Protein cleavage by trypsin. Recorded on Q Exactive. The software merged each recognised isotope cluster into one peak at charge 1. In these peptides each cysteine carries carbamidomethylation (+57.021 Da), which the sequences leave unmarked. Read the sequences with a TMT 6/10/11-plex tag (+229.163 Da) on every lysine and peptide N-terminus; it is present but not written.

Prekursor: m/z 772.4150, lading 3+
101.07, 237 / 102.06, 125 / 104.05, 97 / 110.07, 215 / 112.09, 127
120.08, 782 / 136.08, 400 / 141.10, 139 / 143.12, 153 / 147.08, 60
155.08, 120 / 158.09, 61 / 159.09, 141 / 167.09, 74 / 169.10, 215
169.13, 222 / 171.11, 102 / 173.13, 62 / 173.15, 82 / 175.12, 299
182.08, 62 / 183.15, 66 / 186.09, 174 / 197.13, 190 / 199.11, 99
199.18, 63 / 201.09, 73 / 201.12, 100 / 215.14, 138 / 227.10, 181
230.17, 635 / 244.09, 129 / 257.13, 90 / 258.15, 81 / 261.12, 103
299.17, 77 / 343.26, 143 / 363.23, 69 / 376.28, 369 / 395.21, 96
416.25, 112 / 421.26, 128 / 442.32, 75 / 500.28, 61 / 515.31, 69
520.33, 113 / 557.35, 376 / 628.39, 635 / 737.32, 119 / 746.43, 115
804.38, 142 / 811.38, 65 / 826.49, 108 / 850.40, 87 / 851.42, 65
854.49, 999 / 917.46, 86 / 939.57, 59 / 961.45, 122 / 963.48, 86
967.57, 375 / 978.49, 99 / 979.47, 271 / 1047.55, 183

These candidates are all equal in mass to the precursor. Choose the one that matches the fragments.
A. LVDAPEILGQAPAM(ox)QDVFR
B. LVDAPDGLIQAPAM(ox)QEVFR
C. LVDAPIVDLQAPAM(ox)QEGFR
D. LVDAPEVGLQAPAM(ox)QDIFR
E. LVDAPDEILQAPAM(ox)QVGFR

A, sequence LVDAPEILGQAPAM(ox)QDVFR.

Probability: 99%
Peaks accounted for: 101.07 is Q immonium, 102.06 is E immonium, 104.05 is M immonium, 112.09 is R-NH3 immonium, 120.08 is F immonium, 141.10 is internal-AP-CO, 143.12 is internal-LG-CO, 158.09 is y_1-NH3, 169.10 is internal-AP, 171.11 is internal-LG, 175.12 is y_1, 186.09 is internal-GQ, 199.11 is internal-PE-CO, 227.10 is internal-PE, 230.17 is cleaved tag, 244.09 is internal-QD, 257.13 is internal-GQA, 299.17 is internal-LGQ, 343.26 is b_1, 421.26 is y_3, 442.32 is b_2, 557.35 is b_3, 628.39 is b_4, 811.38 is y_6, 826.49 is a_6, 854.49 is b_6, 961.45 is y_8-H2O, 967.57 is b_7, 978.49 is y_18-NH3++, 979.47 is y_8